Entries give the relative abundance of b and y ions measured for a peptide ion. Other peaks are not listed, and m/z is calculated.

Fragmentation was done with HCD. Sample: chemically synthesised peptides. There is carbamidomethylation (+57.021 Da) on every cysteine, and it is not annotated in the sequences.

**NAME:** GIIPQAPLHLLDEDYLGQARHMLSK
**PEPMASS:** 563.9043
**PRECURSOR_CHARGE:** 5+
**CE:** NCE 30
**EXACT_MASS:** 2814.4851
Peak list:
- 514.277,100 "y9++"
- 888.441,84 "y15++"
- 570.819,84 "y10++"
- 831.899,78 "y14++"
- 769.735,64 "y20+++"
- 171.113,56 "b2"
- 652.351,54 "y11++"
- 944.983,43 "y16++"
- 147.113,38 "y1"
- 234.145,36 "y2"
- 1027.547,34 "y9"
- 284.197,30 "b3"
- 709.864,15 "y12++"
- 774.385,12 "y13++"
- 746.056,11 "y19+++"
END

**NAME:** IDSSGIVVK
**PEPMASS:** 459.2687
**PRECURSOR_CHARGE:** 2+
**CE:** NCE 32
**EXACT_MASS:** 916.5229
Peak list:
- 804.446,100 "y8"
- 689.419,84 "y7"
- 229.118,37 "b2"
- 345.250,25 "y3"
- 246.181,21 "y2"
- 147.113,17 "y1"
- 460.204,14 "b5"
- 515.355,14 "y5"
- 602.387,11 "y6"
- 458.334,4 "y4"
- 316.150,2 "b3"
END

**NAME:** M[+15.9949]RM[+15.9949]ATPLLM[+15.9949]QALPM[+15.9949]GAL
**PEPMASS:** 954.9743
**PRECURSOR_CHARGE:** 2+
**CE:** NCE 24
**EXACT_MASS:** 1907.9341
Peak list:
- 504.249,100 "y5"
- 1405.700,59 "b12"
- 946.485,14 "b8"
- 623.264,13 "b5"
- 889.427,12 "b16++"
- 617.333,8 "y6"
- 1292.616,8 "b11"
- 1286.685,8 "y12"
- 646.812,6 "b11++"
- 703.354,6 "b12++"
- 833.401,5 "b7"
- 611.293,4 "b10++"
- 816.428,3 "y8"
- 853.908,3 "b15++"
- 1093.520,3 "b9"
- 1076.548,2 "y10"
- 1221.579,2 "b10"
- 407.196,2 "y4"
END

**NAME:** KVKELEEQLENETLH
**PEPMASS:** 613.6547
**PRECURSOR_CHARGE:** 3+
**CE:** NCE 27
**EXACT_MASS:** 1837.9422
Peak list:
- 613.294,100 "y5"
- 742.337,89 "y6"
- 742.349,89 "y12++"
- 156.077,70 "y1"
- 855.421,59 "y7"
- 492.772,40 "b8++"
- 613.835,39 "b10++"
- 549.314,23 "b9++"
- 984.536,21 "b8"
- 269.161,21 "y2"
- 370.208,18 "y3"
- 727.435,17 "b6"
- 499.251,16 "y4"
- 428.742,12 "b7++"
- 428.214,11 "y7++"
- 806.397,10 "y13++"
- 855.931,10 "y14++"
- 598.392,10 "b5"
- 228.171,9 "b2"
- 983.479,7 "y8"
- 670.856,6 "b11++"
- 485.308,6 "b4"
- 492.243,6 "y8++"
- 735.378,5 "b12++"
- 356.266,5 "b3"
- 842.444,5 "b14++"
- 1097.620,5 "b9"
- 785.902,4 "b13++"
- 364.221,3 "b6++"
- 307.151,3 "y5++"
- 1112.522,3 "y9"
- 299.700,2 "b5++"
END

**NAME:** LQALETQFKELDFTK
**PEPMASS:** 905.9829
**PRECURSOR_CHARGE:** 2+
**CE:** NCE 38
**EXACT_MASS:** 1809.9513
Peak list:
- 242.150,100 "b2"
- 313.187,67 "b3"
- 147.113,23 "y1"
- 248.160,20 "y2"
- 395.229,18 "y3"
- 752.383,12 "y6"
- 1256.652,12 "y10"
- 1027.546,11 "y8"
- 623.340,11 "y5"
- 510.256,10 "y4"
- 880.477,10 "y7"
- 1569.816,6 "y13"
- 1385.695,4 "y11"
END

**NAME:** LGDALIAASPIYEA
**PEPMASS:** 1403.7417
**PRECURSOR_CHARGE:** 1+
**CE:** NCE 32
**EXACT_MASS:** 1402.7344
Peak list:
- 357.177,100 "b4"
- 470.261,86 "b5"
- 592.298,63 "y5"
- 286.140,36 "b3"
- 382.161,26 "y3"
- 654.382,22 "b7"
- 583.345,21 "b6"
- 679.330,14 "y6"
- 812.451,9 "b9"
- 219.098,8 "y2"
- 725.419,8 "b8"
END

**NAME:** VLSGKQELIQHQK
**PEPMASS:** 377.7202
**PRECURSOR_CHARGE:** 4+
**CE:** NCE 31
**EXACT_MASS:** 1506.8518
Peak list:
- 412.230,100 "y3"
- 147.113,99 "y1"
- 653.373,81 "y5"
- 540.289,68 "y4"
- 648.357,67 "y11++"
- 275.171,49 "y2"
- 213.160,42 "b2"
- 895.500,36 "y7"
- 432.574,34 "y11+++"
- 766.457,30 "y6"
- 604.841,26 "y10++"
- 299.171,23 "y7+++"
- 576.330,23 "y9++"
- 327.190,17 "y5++"
- 1023.558,17 "y8"
- 383.732,12 "y6++"
- 428.250,10 "b8++"
END

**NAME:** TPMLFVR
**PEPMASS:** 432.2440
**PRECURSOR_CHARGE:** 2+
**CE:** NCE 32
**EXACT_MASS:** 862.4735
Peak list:
- 665.380,100 "y5"
- 534.340,87 "y4"
- 381.720,58 "y6++"
- 421.256,37 "y3"
- 762.433,22 "y6"
- 199.108,15 "b2"
- 175.119,14 "y1"
- 274.187,5 "y2"
- 330.148,5 "b3"
- 443.232,2 "b4"
- 333.194,1 "y5++"
- 590.301,1 "b5"
END

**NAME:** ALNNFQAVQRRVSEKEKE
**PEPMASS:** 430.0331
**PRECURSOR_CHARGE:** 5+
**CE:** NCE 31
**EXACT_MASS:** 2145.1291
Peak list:
- 529.625,100 "y13+++"
- 486.939,88 "y12+++"
- 578.648,65 "y14+++"
- 616.662,40 "y15+++"
- 654.677,22 "y16+++"
- 185.128,20 "b2"
- 148.060,19 "y1"
- 533.293,16 "y4"
- 276.155,14 "y2"
- 463.260,11 "y11+++"
- 430.237,7 "y10+++"
- 729.905,6 "y12++"
- 413.214,5 "b4"
- 793.934,5 "y13++"
- 299.171,4 "b3"
- 405.198,3 "y3"
- 560.283,3 "b5"
- 580.823,1 "y9++"
- 867.468,1 "y14++"
- 502.772,1 "y8++"
- 267.150,1 "y4++"
END

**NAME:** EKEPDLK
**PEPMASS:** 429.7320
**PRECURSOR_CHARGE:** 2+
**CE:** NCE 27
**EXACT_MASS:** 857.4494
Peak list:
- 260.197,100 "y2"
- 472.277,52 "y4"
- 147.113,38 "y1"
- 601.319,28 "y5"
- 387.187,24 "b3"
- 599.267,17 "b5"
- 258.145,6 "b2"
- 375.224,4 "y3"
END

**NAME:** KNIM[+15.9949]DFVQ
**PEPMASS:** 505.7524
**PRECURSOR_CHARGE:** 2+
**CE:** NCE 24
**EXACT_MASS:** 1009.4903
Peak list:
- 147.076,100 "y1"
- 864.428,79 "b7"
- 765.360,28 "b6"
- 246.145,14 "y2"
- 618.292,8 "b5"
- 383.184,6 "b6++"
- 503.265,4 "b4"
- 356.229,3 "b3"
- 432.718,2 "b7++"
- 309.649,1 "b5++"
- 655.276,1 "y5"
- 508.240,1 "y4"
- 393.213,1 "y3"
- 243.145,1 "b2"
- 768.360,1 "y6"
END

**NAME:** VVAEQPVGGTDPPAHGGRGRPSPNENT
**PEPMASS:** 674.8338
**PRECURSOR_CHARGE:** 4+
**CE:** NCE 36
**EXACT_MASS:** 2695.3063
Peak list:
- 822.404,100 "y16++"
- 773.877,13 "y15++"
- 199.144,12 "b2"
- 987.462,10 "y20++"
- 548.605,9 "y16+++"
- 270.181,5 "b3"
- 399.224,3 "b4"
- 1085.523,3 "y22++"
- 1036.996,3 "y21++"
- 725.351,2 "y14++"
- 724.018,2 "y22+++"
- 958.952,1 "y19++"
- 624.335,1 "b6"
- 689.832,1 "y13++"
- 879.917,1 "y17++"
- 758.332,1 "y7"
- 516.254,1 "y15+++"
- 574.247,1 "y5"
- 621.303,1 "y12++"
- 971.454,1 "y9"
- 120.066,1 "y1"
- 930.441,1 "y18++"
- 756.876,1 "b16++"
- 1053.521,1 "b11"
- 1150.574,1 "b12"
- 661.279,1 "y6"
- 234.108,1 "y2"
- 460.224,1 "y13+++"
END